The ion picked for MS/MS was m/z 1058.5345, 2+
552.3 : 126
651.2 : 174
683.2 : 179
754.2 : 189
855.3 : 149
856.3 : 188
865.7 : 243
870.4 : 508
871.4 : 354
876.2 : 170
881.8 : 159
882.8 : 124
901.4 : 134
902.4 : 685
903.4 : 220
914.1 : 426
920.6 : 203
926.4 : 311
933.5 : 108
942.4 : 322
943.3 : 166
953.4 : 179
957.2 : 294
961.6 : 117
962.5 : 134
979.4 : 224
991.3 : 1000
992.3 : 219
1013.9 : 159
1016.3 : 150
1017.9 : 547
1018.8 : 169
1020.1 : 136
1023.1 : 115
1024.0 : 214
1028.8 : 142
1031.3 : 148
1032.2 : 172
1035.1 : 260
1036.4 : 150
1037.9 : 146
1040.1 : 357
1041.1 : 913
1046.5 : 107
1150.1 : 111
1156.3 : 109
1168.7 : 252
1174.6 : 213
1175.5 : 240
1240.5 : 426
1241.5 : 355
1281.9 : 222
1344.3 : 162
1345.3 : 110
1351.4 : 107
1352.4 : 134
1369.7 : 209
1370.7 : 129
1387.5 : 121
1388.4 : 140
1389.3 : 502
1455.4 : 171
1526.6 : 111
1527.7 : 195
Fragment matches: 552.3 is y4, 683.2 is y5, 754.2 is y6, 855.3 is y7, 876.2 is b8, 933.5 is b9, 942.4 is y8, 943.3 is y8 13C, 1174.6 is b11, 1240.5 is y11, 1241.5 is y11 13C, 1526.6 is y14
Interpretation: YAEILASQGQLSTAMEYLK
Estimated confidence: 0.85
Monoisotopic mass: 2115.0558 Da
Share of listed intensity explained: 17%
Cleavages seen: 8 of 18
Measured neutral mass: 2115.054 Da

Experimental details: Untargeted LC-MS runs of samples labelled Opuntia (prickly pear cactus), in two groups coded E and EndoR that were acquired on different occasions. Proteolysis was carried out with trypsin. MS2 fragmentation method: CID. MS2 resolution: low (0.5 m/z tolerance).